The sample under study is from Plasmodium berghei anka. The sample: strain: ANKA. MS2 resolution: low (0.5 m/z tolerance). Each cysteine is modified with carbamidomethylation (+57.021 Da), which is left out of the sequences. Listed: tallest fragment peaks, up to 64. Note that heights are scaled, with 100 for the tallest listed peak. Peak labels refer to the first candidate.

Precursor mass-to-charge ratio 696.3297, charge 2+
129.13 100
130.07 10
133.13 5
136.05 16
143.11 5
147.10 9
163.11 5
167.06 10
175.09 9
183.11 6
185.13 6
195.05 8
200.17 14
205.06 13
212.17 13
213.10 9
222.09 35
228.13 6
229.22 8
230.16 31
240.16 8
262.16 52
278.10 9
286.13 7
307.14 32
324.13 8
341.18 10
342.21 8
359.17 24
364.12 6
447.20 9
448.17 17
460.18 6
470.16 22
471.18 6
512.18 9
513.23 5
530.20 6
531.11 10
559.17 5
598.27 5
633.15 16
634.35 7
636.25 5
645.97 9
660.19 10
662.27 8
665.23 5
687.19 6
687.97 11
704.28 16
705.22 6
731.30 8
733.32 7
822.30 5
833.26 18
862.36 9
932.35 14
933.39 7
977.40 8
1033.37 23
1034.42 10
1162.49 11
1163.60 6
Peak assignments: 129.13 (y1-H2O), 307.14 (y2), 230.16 (b2), 359.17 (b3), 1033.37 (y8), 470.16 (y3), 833.26 (y6), 633.15 (y4), 704.28 (y5), 136.05 (Imm-Y), 932.35 (y7), 212.17 (b2-H2O), 1162.49 (y9), 1034.42 (y8 iso1), 341.18 (b3-H2O), 147.10 (y1), 645.97 (y10++), 933.39 (y7 iso1), 634.35 (y4 iso1), 460.18 (b4), 1163.60 (y9 iso1), 705.22 (y5 iso1), 471.18 (y3 iso1), 559.17 (b5)
Peptide call: TKETVEAYYCK 99%
Modified residues: only the fixed ones; Elemental formula: C61H94N14O21S; Mass error: +0.7 ppm; Intensity explained: 51%; Bonds covered: 10 of 10; Measured neutral mass: 1390.645 Da; Residues whose order the peaks leave open: none